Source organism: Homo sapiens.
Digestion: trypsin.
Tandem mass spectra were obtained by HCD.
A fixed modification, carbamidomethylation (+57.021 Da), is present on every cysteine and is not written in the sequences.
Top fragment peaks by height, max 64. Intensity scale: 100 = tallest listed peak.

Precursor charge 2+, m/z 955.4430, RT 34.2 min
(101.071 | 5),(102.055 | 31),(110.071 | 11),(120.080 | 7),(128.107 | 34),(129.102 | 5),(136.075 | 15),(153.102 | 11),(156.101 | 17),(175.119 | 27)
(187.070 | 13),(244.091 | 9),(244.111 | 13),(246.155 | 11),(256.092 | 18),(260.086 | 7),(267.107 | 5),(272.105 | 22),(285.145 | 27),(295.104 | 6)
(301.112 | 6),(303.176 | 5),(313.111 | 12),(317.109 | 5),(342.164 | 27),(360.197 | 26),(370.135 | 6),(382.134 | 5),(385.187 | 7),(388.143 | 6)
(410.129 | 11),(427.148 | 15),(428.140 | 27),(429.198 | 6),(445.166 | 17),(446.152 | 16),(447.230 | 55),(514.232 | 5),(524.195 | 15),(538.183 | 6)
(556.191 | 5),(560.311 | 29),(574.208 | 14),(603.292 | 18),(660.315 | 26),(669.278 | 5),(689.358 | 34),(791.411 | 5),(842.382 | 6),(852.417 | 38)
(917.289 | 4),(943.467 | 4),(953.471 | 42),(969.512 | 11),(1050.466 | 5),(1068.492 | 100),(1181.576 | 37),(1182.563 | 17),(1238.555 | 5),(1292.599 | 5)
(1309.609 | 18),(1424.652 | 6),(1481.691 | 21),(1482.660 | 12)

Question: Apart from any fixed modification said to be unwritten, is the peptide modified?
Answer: Yes (acetylation on the N-terminus).

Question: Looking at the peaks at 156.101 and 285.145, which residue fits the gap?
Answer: Observed difference: 129.044. Matching residue: glutamate (E). Residue mass: 129.043.

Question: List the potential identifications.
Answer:
- [Acetyl]-IEGSGDQIDTYELSGGAR [99%]

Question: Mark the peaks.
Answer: 101.071 is immonium Q | 102.055 is immonium E | 128.107 is a1 | 136.075 is immonium Y | 156.101 is b1 | 175.119 is y1 | 187.070 is int. EG | 244.091 is int. DQ | 246.155 is y2 | 260.086 is int. SGD | 285.145 is b2 | 301.112 is int. GDQ | 303.176 is y3 | 317.109 is int. GSGD | 342.164 is b3 | 360.197 is y4 | 388.143 is int. SGDQ | 429.198 is b4 | 447.230 is y5 | 560.311 is y6 | 689.358 is y7 | 842.382 is b8 | 852.417 is y8 | 953.471 is y9 | 1068.492 is y10 | 1181.576 is y11 | 1292.599 is y12-NH3 | 1424.652 is y13 | 1481.691 is y14

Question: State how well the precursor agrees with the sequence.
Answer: The calculated m/z is 955.4423, so the error is +0.7 ppm.

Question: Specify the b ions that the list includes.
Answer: b1, b2, b3, b4 and b8.

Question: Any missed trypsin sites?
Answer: No site was missed.

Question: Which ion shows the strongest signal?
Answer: m/z 1068.492 is identified as y10, representing the last 10 residues (DTYELSGGAR), charge 1+.